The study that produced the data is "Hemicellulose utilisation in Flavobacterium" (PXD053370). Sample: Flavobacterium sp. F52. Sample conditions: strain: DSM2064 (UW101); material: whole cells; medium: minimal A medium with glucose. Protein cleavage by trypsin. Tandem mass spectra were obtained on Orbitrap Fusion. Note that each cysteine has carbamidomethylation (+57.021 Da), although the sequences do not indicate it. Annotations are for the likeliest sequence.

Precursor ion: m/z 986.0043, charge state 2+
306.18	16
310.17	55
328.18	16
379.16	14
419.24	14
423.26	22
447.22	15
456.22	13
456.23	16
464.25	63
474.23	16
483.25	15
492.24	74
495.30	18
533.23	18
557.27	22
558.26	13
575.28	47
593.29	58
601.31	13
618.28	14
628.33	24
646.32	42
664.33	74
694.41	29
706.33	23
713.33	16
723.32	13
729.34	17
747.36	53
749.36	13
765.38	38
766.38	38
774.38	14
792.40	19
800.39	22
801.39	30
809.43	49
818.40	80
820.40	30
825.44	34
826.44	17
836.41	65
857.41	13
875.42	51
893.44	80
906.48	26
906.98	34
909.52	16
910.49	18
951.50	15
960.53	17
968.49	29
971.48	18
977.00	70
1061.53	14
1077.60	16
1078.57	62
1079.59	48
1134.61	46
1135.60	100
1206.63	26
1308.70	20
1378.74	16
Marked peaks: 310.17 y2 +YK, 423.26 y3 +I, 694.41 y6 +SLA, 809.43 y7 +N(+0.98), 910.49 y8 +T, 1078.57 y10 +PA, 1135.60 y11 +G, 1206.63 y12 +A, 1378.74 y14 +AT, 825.44 y17^2 +GLT, 906.98 y18^2 +Y, 379.16 b4, 492.24 b5 +L, 593.29 b6 +T, 664.33 b7 +A, 765.38 b8 +T, 836.41 b9 +A, 893.44 b10 +G, 1061.53 b12 +PA, 474.23 b5-18, 575.28 b6-18, 646.32 b7-18, 747.36 b8-18, 818.40 b9-18, 875.42 b10-18, 464.25 a5, 977.00 precursor-18^2
Sequence: ASYGLTATAGPATN(+0.98)SLAIYK - 0.98
Modified residues: deamidation on N14
Molecular formula: C88H139N21O30
Calculated monoisotopic mass: 1969.9997 Da
Intensity explained: 63%
Bonds covered: 14 of 19
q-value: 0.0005
Residues the ladder does not order: A1-S2, P11-A12, S15-A17, Y19-K20